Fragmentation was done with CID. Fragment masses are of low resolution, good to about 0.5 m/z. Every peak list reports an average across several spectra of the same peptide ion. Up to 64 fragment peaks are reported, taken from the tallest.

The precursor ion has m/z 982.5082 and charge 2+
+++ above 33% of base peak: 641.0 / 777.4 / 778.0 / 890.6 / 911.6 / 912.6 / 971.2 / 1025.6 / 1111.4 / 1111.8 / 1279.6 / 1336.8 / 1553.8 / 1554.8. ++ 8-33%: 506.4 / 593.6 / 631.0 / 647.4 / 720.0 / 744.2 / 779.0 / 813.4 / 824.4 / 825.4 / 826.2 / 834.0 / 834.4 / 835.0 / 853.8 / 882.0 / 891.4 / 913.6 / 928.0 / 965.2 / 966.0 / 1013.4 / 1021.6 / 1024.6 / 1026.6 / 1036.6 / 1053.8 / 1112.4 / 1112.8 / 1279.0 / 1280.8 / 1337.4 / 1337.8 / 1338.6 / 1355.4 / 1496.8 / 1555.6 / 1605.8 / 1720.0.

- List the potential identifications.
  {"IALIGC[Carbamidomethyl]GPASISC[Carbamidomethyl]ASFLAR": "confident"}

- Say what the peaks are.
  506.4 -> y4+, 593.6 -> y5+, 647.4 -> y6-NH3+, 777.4 -> y15++, 824.4 -> y7+, 825.4 -> y7+ 13C, 834.0 -> y16++, 890.6 -> y17++, 911.6 -> y8+, 912.6 -> y8+ 13C, 1024.6 -> y9+, 1053.8 -> b11+, 1111.8 -> y10+, 1279.6 -> y12+, 1336.8 -> y13+, 1496.8 -> y14+, 1553.8 -> y15+, 1554.8 -> y15+ 13C, 1605.8 -> b16+

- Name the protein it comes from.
  Dihydropyrimidine dehydrogenase [NADP(+)] (dpyd, Q6NYG8), residues 190 to 208.

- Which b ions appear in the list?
  b11 and b16.

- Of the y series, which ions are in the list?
  y4, y5, y7, y8, y9, y10, y12, y13, y14, y15, y16 and y17.